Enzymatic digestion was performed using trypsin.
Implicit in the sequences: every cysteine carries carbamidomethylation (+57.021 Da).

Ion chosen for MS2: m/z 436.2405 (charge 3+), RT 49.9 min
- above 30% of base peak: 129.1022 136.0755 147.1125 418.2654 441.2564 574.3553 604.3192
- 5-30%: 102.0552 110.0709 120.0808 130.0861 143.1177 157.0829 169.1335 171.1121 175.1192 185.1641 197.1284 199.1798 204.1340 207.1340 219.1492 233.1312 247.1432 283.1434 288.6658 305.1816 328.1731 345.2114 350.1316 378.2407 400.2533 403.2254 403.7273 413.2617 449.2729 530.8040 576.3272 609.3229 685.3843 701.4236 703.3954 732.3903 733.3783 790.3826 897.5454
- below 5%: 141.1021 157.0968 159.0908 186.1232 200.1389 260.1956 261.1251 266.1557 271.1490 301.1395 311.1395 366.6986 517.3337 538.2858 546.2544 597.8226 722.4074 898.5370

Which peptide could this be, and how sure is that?
1. NRGLYEGVLTGK (prob. 0.99)

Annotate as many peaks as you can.
102.0552	imm E
129.1022	y1-H2O
130.0861	y1-NH3
136.0755	imm Y
143.1177	int GL-CO
147.1125	y1
157.0968	int GV
171.1121	int GL
186.1232	y2-H2O
204.1340	y2
271.1490	b2
305.1816	y3
328.1731	b3
350.1316	int YEG
400.2533	y4-H2O
413.2617	a4
418.2654	y4
441.2564	b4
517.3337	y5
574.3553	y6
576.3272	a5
604.3192	b5
685.3843	y7-H2O
703.3954	y7
790.3826	b7

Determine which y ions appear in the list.
y1, y2, y3, y4, y5, y6 and y7.

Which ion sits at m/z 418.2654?
At m/z 418.2654 the ion is y4, which denotes the last 4 residues (LTGK), charge 1+.